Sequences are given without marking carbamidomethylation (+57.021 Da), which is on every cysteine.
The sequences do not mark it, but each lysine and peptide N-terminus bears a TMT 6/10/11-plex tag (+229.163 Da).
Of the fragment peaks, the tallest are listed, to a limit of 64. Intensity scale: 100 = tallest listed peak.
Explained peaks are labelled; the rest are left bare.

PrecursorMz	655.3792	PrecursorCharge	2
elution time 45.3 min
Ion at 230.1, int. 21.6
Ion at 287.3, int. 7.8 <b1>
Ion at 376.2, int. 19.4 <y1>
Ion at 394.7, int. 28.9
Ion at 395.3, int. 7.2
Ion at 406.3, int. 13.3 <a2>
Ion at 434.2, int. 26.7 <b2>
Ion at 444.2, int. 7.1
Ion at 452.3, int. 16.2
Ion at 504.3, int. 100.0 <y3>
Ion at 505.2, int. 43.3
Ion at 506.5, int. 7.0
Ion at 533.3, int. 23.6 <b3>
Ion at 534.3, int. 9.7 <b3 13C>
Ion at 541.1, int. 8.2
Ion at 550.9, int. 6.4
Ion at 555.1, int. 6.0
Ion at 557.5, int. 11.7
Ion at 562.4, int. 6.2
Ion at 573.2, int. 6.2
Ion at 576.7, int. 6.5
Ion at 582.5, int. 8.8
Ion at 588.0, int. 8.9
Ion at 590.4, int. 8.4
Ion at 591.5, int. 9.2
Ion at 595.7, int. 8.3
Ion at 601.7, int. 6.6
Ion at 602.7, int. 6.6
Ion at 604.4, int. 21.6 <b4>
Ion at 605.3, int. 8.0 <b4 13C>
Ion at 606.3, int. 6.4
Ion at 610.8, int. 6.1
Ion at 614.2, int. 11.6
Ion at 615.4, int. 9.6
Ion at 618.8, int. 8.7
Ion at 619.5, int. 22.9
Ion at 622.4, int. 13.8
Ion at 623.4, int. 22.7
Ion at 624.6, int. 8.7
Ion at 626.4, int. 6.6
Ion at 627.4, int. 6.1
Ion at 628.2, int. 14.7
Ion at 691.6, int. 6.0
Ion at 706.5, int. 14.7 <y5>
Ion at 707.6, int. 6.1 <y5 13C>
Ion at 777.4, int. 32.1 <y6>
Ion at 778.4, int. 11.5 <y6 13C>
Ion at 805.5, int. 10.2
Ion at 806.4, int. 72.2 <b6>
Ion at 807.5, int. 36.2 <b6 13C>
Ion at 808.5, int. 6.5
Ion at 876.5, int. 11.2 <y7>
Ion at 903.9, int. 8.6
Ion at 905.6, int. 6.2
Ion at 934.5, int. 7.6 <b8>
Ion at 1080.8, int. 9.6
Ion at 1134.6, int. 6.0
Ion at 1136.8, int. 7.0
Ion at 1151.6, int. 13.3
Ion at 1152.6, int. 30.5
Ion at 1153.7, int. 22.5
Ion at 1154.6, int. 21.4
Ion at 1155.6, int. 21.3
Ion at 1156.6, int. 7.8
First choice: GFVASDGAK [very high]
Formula: C53[13C]8H98N12[15N]2O17 | Bonds covered: 6 of 8 | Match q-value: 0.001 | Observed mass: 1308.744 Da | Stretches of unproven order: S5-D6, G7-A8

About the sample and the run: The analysed material came from Pelagomonas calceolata. Conditions of this sample: strain: CCMP1756; material: cells; medium: Aquil synthetic seawater; mixed conditions: iron replete, deplete and resupply at high and low light, day and night, plus pooled reference; fraction: 10. The enzyme used for digestion was trypsin. The instrument in this experiment was LTQ Orbitrap Velos; ions were fragmented by CID. Low-resolution MS/MS; allow 0.5 m/z on fragment masses.